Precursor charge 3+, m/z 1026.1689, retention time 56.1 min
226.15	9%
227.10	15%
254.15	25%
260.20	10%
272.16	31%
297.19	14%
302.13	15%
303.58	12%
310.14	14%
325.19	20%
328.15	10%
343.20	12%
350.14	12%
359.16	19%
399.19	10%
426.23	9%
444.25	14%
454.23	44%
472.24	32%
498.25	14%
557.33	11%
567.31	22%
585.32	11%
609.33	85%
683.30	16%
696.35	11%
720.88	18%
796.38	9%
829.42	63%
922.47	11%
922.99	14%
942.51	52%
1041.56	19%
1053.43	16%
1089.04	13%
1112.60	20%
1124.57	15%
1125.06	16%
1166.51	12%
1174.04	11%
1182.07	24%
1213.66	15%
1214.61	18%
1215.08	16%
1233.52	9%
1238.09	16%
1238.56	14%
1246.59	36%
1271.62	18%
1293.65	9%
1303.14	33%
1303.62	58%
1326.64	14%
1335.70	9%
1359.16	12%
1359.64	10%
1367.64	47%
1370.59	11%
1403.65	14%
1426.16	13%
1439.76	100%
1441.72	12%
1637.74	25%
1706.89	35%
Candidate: LGTAEIEDAM[Oxidation]ADHPAVPETAVIGYPHDIK (very high)
Calculated mass: 3075.4859 Da; Cleavages seen: 17 of 28; Observed mass: 3075.485 Da; Order taken from the database: L1-T3, M10-D12, P14-V16, P17-E18, G23-Y24, P25-D27, I28-K29
Peaks accounted for: 227.10 = internal PE, 254.15 = b3-H2O, 260.20 = y2, 272.16 = b3, 302.13 = internal TAE, 325.19 = b4-H2O, 343.20 = b4, 350.14 = internal DHP, 359.16 = internal GTAE, 399.19 = internal PETA, 444.25 = a5, 454.23 = b5-H2O, 472.24 = b5, 498.25 = internal PETAV, 557.33 = a6, 567.31 = b6-H2O, 585.32 = b6, 609.33 = y5, 696.35 = b7-H2O, 829.42 = y7, 922.47 = y17 2+, 942.51 = y8, 1041.56 = y9, 1089.04 = y20 2+, 1112.60 = y10, 1124.57 = y21 2+, 1182.07 = y22 2+, 1213.66 = y11, 1233.52 = b12, 1238.09 = y23-NH3 2+, 1246.59 = y23 2+, 1303.14 = y24 2+, 1359.16 = y25-NH3 2+, 1367.64 = y25 2+, 1370.59 = b13, 1439.76 = y13, 1637.74 = b16, 1706.89 = y16

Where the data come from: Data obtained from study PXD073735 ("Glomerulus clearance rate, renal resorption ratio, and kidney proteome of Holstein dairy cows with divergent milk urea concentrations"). Species of origin: Bos taurus. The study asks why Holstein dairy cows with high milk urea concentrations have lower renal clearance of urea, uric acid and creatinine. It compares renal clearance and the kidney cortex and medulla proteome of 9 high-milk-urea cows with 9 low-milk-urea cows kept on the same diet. Sample conditions: strain: German Holstein; material: kidney cortex and medulla; medium: total mixed ration, 15% crude protein. Proteins were digested with trypsin. Acquisition was done on Q Exactive HF.